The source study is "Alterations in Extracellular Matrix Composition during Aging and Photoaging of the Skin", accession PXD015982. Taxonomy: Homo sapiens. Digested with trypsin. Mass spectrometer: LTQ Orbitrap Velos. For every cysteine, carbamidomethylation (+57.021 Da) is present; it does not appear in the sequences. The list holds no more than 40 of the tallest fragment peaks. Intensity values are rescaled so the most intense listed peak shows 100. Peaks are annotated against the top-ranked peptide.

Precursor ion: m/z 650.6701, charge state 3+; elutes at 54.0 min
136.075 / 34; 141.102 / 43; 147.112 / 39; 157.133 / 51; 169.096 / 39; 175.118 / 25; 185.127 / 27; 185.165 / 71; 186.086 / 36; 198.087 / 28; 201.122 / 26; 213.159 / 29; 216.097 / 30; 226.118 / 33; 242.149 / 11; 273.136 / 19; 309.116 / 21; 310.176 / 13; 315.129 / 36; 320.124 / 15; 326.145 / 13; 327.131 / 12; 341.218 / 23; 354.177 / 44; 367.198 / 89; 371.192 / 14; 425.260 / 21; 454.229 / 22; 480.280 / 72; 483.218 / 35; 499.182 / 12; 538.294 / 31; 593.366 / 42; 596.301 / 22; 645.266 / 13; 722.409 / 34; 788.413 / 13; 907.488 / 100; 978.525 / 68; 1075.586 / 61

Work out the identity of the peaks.
136.08 [imm. Y]; 141.10 [int. PA-CO]; 147.11 [y1]; 169.10 [int. PA]; 185.17 [a2]; 186.09 [int. GQ]; 198.09 [int. QS-H2O]; 213.16 [b2]; 216.10 [int. QS]; 226.12 [int. PAG]; 242.15 [int. IQ]; 310.18 [y2]; 315.13 [int. GQE]; 320.12 [int. DGF]; 341.22 [b3]; 354.18 [int. PAGQ]; 367.20 [y3]; 371.19 [int. QEL]; 480.28 [y4]; 483.22 [int. PAGQE]; 538.29 [y10 2+]; 593.37 [y5]; 596.30 [int. PAGQEL]; 722.41 [y6]; 907.49 [y8]; 978.53 [y9]; 1075.59 [y10]

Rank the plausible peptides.
VIQSQDGFPAGQELLGYK (0.99)

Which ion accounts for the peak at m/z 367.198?
At m/z 367.198 the ion is y3, which denotes the last 3 residues (GYK), charge 1+.

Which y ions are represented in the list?
y1, y2, y3, y4, y5, y6, y8, y9 and y10.